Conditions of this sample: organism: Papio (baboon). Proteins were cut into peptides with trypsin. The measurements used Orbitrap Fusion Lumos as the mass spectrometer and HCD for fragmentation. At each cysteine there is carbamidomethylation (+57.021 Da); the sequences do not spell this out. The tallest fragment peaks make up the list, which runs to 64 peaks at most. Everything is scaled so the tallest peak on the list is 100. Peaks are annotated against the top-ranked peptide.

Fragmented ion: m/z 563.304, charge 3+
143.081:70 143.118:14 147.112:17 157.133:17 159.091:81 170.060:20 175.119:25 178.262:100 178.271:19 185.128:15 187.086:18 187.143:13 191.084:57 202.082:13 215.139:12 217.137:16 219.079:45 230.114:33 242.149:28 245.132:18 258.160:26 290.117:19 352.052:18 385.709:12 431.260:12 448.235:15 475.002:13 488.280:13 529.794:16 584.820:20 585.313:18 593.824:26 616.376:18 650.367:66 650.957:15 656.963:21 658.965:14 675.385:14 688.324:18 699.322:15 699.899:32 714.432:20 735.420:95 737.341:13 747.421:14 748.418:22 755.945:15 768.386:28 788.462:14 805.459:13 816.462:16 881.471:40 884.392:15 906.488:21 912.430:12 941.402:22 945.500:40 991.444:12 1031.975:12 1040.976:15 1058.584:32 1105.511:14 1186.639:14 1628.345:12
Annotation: 175.119 y1; 488.280 y4; 616.376 y5; 816.462 y7; 945.500 y8; 1058.584 y9; 529.794 y9++; 1186.639 y10; 593.824 y10++; 650.367 y11++; 699.899 y12++; 735.420 y13++; 219.079 b2; 290.117 b3; 584.820 y10-H2O++; 585.313 y10-NH3++; 191.084 a2
Sequence: SMAVLQIEAEKAELR 0.99
Modifications: none
Calculated mass: 1686.8975 Da
Bond coverage: 10 of 14
Stretches of unproven order: S1-M2, A9-E10, A12-L14